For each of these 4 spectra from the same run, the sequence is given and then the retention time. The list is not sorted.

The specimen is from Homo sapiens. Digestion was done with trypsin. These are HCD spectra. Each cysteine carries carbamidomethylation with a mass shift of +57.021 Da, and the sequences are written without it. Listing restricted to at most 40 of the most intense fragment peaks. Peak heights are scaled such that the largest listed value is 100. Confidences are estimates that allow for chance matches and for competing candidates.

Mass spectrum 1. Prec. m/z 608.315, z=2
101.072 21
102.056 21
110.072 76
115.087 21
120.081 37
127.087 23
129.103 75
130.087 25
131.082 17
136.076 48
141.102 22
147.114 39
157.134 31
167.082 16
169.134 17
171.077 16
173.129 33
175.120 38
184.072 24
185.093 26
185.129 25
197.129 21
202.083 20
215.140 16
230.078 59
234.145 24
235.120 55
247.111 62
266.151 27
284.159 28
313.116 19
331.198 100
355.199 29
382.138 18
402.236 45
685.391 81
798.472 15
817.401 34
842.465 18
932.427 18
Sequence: NDTSLPSVAPSK, 0.99
Peaks accounted for:
331.198  y3
685.391  y7
129.103  y1-H2O
230.078  b2
402.236  y4
147.114  y1
355.199  internal PSVA
284.159  internal PSV
266.151  internal PSV-H2O
130.087  y1-NH3
234.145  y2
202.083  a2
313.116  b3-H2O
798.472  y8
RT (min): 25.0

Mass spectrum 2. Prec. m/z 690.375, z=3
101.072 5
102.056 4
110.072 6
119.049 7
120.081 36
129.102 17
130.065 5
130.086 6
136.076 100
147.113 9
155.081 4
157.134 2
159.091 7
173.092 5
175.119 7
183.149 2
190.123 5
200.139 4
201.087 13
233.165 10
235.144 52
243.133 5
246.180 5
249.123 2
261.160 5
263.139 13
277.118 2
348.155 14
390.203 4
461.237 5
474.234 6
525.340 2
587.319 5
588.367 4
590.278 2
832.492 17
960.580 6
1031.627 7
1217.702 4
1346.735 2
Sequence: YVAEFLEWAKPFTQLVK, 0.99
Peaks accounted for:
136.076  immonium Y
235.144  a2
120.081  immonium F
129.102  y1-H2O
832.492  y7
348.155  internal AEF
201.087  internal AE
263.139  b2
233.165  internal FL-CO
147.113  y1
1031.627  y9
159.091  immonium W
130.086  y1-NH3
474.234  internal PFTQ
960.580  y8
261.160  internal FL
246.180  y2
173.092  internal AE-CO
587.319  internal PFTQL
461.237  internal AEFL
243.133  internal LE
101.072  immonium Q
588.367  y5
390.203  internal EFL
200.139  internal AK
1217.702  y10
102.056  immonium E
249.123  internal FT
277.118  internal EF
1346.735  y11
RT (min): 223.3

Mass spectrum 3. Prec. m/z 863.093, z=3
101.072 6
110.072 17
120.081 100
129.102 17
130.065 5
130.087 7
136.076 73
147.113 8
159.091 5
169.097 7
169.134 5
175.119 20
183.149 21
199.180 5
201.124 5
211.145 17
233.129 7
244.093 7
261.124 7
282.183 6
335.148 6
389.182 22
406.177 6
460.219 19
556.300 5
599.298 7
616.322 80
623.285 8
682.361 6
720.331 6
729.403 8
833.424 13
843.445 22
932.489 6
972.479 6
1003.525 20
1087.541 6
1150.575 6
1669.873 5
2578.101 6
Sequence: YPYQAPLVAFYSTNENLPLACR, 0.98
Peaks accounted for:
120.081  immonium F
616.322  y5
136.076  immonium Y
843.445  y7
389.182  internal PYQ
183.149  internal PL-CO
175.119  y1
1003.525  b9
460.219  internal PYQA
211.145  internal PL
833.424  b7
623.285  b5
729.403  y6
233.129  a2
261.124  b2
599.298  y5-NH3
169.097  internal AP
244.093  internal NE
972.479  y8
335.148  y2
1150.575  b10
282.183  internal APL
720.331  b6
101.072  immonium Q
406.177  b3-H2O
932.489  b8
RT (min): 206.5

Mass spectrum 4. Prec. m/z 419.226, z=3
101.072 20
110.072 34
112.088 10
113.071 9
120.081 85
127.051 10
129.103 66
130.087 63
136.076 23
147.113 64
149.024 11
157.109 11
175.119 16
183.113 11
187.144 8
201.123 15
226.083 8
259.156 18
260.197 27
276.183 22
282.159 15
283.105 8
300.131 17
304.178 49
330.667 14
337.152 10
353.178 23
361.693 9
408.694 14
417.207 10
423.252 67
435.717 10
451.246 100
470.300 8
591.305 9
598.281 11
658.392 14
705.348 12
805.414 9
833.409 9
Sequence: RFFM[+15.9949]GNQVLK, 0.99
Peaks accounted for:
451.246  b3
120.081  immonium F
423.252  a3
129.103  y1-H2O
147.113  y1
130.087  y1-NH3
304.178  b2
260.197  y2
276.183  a2
101.072  immonium Q
300.131  internal GNQ
658.392  y6
705.348  b6-CH4SO
598.281  b4
112.088  immonium R-NH3
833.409  b7-CH4SO
591.305  b5-CH4SO
470.300  y4-NH3
RT (min): 23.2